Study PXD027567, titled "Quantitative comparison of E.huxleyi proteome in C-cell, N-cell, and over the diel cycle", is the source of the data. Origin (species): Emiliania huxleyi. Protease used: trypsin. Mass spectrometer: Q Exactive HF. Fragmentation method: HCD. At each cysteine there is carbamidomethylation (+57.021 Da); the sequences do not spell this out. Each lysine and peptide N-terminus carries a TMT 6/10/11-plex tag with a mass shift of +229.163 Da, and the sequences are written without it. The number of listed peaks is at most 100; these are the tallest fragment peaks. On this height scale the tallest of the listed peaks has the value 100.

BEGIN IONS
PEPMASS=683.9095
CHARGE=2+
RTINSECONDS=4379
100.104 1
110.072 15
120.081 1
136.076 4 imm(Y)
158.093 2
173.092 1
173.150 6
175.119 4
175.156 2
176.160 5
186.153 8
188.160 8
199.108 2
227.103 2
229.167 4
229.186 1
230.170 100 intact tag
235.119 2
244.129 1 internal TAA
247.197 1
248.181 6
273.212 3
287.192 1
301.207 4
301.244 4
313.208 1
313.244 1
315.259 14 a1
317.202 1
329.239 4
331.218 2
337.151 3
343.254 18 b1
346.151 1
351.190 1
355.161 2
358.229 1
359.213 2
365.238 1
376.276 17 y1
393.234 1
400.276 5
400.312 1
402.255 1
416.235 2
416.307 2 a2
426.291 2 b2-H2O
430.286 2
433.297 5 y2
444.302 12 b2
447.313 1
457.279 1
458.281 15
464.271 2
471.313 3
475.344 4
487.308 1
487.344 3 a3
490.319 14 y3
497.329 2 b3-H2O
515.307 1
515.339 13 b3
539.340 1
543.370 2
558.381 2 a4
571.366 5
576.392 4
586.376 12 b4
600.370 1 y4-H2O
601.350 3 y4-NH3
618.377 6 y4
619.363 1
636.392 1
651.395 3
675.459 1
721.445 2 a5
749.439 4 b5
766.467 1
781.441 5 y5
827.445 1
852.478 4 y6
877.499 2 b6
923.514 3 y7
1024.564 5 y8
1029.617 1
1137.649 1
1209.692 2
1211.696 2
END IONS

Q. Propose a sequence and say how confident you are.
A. LTAAYQGGK (99%)

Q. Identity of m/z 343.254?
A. Peak at m/z 343.254, assigned b1: the first residue (L), charge 1+.